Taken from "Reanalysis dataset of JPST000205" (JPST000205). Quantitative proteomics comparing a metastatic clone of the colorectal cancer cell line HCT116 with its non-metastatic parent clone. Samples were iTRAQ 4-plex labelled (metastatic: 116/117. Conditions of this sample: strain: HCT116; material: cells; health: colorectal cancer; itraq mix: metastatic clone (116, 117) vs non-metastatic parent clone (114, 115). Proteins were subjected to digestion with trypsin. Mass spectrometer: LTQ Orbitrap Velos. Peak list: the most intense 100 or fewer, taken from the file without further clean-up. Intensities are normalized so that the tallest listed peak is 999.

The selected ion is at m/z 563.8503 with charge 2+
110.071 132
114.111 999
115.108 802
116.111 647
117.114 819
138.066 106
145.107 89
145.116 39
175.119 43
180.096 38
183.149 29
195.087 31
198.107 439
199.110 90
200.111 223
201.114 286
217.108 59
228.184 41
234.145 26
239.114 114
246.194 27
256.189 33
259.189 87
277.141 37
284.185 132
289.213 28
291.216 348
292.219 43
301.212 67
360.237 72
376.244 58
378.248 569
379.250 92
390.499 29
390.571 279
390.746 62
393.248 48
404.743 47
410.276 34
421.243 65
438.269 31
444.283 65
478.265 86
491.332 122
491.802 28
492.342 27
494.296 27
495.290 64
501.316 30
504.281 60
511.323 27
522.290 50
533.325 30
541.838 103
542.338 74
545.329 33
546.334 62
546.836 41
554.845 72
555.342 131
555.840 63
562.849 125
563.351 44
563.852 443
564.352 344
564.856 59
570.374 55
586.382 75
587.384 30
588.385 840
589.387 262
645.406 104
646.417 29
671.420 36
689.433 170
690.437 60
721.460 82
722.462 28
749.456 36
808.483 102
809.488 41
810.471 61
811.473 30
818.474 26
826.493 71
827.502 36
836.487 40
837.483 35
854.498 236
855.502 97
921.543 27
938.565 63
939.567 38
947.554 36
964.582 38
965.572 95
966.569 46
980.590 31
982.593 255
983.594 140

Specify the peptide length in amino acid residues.
A total of 7 residues.

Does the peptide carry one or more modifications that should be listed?
Yes. To be listed: an iTRAQ 4-plex tag on the N-terminus and an iTRAQ 4-plex tag on K7.

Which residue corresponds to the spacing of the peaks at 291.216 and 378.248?
The peaks are 87.032 apart, matching serine (S) with residue mass 87.032.

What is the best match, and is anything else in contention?
[+144.1021]-RHTPLSK[+144.1021]
Reliability: confident, 99%
Close rivals: none

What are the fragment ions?
110.071 → imm(H)
114.111 → reporter
115.108 → reporter
116.111 → reporter
117.114 → reporter
199.110 → internal-TP
239.114 → internal-HT
291.216 → y1
292.219 → y1 iso1
301.212 → b1
360.237 → y2-18
378.248 → y2
379.250 → y2 iso1
404.743 → y6-18(2+)
410.276 → a2
421.243 → b2-17
438.269 → b2
491.332 → y3
511.323 → a3
522.290 → b3-17
554.845 → precursor-18(2+)
555.342 → precursor-17(2+)
555.840 → precursor-17(2+) iso1
563.852 → precursor(2+)
564.352 → precursor(2+) iso1
564.856 → precursor(2+) iso2
570.374 → y4-18
588.385 → y4
589.387 → y4 iso1
671.420 → y5-18
689.433 → y5
690.437 → y5 iso1
721.460 → a5
722.462 → a5 iso1
749.456 → b5
808.483 → y6-18
809.488 → y6-18 iso1
818.474 → b6-18
826.493 → y6
827.502 → y6 iso1
836.487 → b6
837.483 → b6 iso1

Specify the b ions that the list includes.
b1, b2, b5 and b6.

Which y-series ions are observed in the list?
y1, y2, y3, y4, y5 and y6.

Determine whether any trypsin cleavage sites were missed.
1, C-terminal to R1.

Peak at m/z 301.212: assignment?
Peak at m/z 301.212, assigned b1: the first residue (R), charge 1+.